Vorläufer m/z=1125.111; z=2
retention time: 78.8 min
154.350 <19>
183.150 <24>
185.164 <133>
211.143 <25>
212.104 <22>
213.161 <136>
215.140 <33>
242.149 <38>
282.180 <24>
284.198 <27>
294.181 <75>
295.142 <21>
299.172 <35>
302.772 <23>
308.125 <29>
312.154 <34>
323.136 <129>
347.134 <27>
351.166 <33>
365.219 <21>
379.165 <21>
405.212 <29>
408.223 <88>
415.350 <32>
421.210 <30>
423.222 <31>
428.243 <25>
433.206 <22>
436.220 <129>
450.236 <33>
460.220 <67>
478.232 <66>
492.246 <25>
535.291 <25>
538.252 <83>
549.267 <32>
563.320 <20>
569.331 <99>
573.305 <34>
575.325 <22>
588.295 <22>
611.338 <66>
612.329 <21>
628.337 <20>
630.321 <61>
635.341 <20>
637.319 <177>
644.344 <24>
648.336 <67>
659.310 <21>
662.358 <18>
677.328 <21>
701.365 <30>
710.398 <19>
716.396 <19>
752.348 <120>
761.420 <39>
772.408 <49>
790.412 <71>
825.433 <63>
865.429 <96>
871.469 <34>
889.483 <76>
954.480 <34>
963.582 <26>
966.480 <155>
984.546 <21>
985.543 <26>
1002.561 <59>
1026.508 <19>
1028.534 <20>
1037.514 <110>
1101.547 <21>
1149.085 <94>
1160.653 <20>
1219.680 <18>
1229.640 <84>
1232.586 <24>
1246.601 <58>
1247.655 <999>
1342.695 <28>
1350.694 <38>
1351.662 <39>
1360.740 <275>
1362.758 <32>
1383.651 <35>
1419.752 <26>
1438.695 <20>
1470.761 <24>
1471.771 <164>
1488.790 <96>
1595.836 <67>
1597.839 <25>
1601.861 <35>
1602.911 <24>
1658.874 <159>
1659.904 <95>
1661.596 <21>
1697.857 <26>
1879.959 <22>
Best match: LVASGYGLQLPLATLDVDEFK
ID confidence: 99%
Chemical formula: C104H165N23O32
Monoisotopic mass: 2248.1991 Da
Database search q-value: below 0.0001
From protein: RE03785p (Ugt37D1, Q8SZD9)
Protein positions: 414-434
Measured neutral mass: 2248.207 Da
Order not fixed by the main ion series: L1-V2, S4-G7, P11-L12, F20-K21
Assignments: 294.181 -> y(2), 423.222 -> y(3), 538.252 -> y(4), 637.319 -> y(5), 752.348 -> y(6), 865.429 -> y(7), 966.480 -> y(8), 1037.514 -> y(9), 1247.655 -> y(11), 1360.740 -> y(12), 1488.790 -> y(13), 1601.861 -> y(14), 213.161 -> b(2), 284.198 -> b(3), 648.336 -> b(7), 761.420 -> b(8), 889.483 -> b(9), 1002.561 -> b(10), 405.212 -> y(3)-18, 1229.640 -> y(11)-18, 1471.771 -> y(13)-17, 573.305 -> b(6)-18, 630.321 -> b(7)-18, 871.469 -> b(9)-18, 984.546 -> b(10)-18, 985.543 -> b(10)-17, 185.164 -> a(2), 183.150 -> LP-28 internal, 211.143 -> LP internal, 215.140 -> TL internal, 242.149 -> LQ internal, 282.180 -> PLA internal, 299.172 -> GLQ internal, 308.125 -> SGY internal, 611.338 -> PLATLD internal

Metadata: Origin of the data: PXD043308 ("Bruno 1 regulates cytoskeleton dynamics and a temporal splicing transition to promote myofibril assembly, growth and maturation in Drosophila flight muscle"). The biological material was derived from Drosophila melanogaster. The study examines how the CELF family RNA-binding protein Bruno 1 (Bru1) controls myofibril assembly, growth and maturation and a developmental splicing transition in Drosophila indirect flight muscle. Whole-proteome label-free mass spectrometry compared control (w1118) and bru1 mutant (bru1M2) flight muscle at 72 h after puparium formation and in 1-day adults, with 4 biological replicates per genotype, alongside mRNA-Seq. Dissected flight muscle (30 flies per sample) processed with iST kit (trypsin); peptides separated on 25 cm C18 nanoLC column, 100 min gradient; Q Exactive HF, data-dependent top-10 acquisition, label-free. Recorded for this sample: material: flight muscle. Protease used: trypsin. Instrument used: Q Exactive HF. Fragmentation used: HCD.